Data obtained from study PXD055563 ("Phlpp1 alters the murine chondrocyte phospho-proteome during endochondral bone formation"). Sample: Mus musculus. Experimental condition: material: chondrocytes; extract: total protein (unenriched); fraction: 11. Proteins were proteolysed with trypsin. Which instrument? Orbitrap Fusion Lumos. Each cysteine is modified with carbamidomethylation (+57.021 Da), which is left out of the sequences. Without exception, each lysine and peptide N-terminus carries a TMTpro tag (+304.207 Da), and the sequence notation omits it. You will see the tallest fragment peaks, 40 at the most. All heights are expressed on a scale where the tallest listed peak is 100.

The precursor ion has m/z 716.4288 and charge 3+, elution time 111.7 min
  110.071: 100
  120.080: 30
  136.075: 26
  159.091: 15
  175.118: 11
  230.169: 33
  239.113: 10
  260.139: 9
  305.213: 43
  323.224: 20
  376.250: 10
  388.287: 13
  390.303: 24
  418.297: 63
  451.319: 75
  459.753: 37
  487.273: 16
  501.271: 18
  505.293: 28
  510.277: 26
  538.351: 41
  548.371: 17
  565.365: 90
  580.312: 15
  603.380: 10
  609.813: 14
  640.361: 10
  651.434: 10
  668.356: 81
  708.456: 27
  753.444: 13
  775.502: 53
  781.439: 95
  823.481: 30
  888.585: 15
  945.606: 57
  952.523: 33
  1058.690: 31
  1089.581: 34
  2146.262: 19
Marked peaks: 451.32 = y1+ +K, 538.35 = y2+ +S, 651.43 = y3+ +L, 708.46 = y4+ +G, 823.48 = y5+ +D, 952.52 = y6+ +E, 1089.58 = y7+ +H, 418.30 = b1+ +I, 565.37 = b2+ +F, 775.50 = b4+ +PL, 888.59 = b5+ +L, 945.61 = b6+ +G, 1058.69 = b7+ +L, 390.30 = a1+, 110.07 = Imm-H, 120.08 = Imm-F, 305.21 = intact tag
What it could be:
1) IFPLLGLHEDGLSK, 99%
PTMs: only the fixed ones
Elemental formula: C88[13C]14H165N19[15N]4O26
Theoretical neutral mass: 2146.2647 Da
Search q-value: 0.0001
Protein match: Conserved oligomeric Golgi complex subunit 4 (Cog4, Q8R1U1)
Protein positions: 221-234
Stretches of unproven order: P3-L4